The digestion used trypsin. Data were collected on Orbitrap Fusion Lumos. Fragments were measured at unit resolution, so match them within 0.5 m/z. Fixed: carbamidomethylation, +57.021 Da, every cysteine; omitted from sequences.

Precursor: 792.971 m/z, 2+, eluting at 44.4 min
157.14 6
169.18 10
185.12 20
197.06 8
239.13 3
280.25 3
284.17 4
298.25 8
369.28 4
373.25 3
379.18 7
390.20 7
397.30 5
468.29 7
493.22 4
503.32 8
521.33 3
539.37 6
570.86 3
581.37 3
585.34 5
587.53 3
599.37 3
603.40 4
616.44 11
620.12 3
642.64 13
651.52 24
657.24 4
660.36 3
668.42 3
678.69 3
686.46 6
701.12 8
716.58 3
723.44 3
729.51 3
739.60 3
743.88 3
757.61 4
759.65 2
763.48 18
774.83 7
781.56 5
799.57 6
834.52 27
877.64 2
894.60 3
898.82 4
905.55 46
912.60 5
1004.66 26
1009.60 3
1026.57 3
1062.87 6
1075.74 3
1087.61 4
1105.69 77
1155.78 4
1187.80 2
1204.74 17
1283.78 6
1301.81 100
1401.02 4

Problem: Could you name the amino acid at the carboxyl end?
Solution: K, that is, lysine.

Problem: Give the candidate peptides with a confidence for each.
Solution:
* ALVPVTVAAFLLNEK (firm)

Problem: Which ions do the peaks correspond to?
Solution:
- 157.14: a2
- 185.12: b2
- 284.17: b3
- 373.25: y3-17
- 390.20: y3
- 503.32: y4
- 581.37: b6
- 599.37: y5-17
- 616.44: y5
- 642.64: y12-18^2
- 651.52: y12^2
- 701.12: y13^2
- 757.61: y14^2
- 763.48: y6
- 834.52: y7
- 905.55: y8
- 1004.66: y9
- 1087.61: y10-18
- 1105.69: y10
- 1187.80: y11-17
- 1204.74: y11
- 1283.78: y12-18
- 1301.81: y12

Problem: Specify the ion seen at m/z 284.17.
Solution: m/z 284.17 is identified as b3, representing the first 3 residues (ALV), charge 1+.

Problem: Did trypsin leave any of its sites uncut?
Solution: The peptide contains none.

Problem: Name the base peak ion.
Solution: m/z 1301.81 is identified as y12, representing the last 12 residues (PVTVAAFLLNEK), charge 1+.